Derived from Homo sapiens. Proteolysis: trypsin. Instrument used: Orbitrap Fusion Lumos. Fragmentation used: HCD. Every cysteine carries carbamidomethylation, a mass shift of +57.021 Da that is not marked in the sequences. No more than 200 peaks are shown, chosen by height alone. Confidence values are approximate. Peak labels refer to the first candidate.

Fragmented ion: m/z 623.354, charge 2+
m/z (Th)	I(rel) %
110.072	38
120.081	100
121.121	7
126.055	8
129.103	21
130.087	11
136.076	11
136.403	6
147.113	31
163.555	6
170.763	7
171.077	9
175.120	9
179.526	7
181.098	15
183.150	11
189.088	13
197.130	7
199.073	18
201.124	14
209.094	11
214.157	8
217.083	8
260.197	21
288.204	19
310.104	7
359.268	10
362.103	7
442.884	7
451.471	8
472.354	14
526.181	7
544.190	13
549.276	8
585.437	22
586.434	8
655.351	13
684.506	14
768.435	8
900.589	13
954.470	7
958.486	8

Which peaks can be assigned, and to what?
mz,ion
129.10,y1-H2O
130.09,y1-NH3
147.11,y1
189.09,a2
199.07,b2-H2O
217.08,b2
260.20,y2
359.27,y3
472.35,y4
544.19,b5-H2O
585.44,y5
684.51,y6
900.59,y8

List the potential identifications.
ESEDTVLLVLK (confidence 0.99)

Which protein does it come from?
Triacylglycerol hydrolase DDHD2 (DDHD2, O94830), residues 686 to 696.

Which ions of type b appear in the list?
b2.

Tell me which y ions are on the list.
y1, y2, y3, y4, y5, y6 and y8.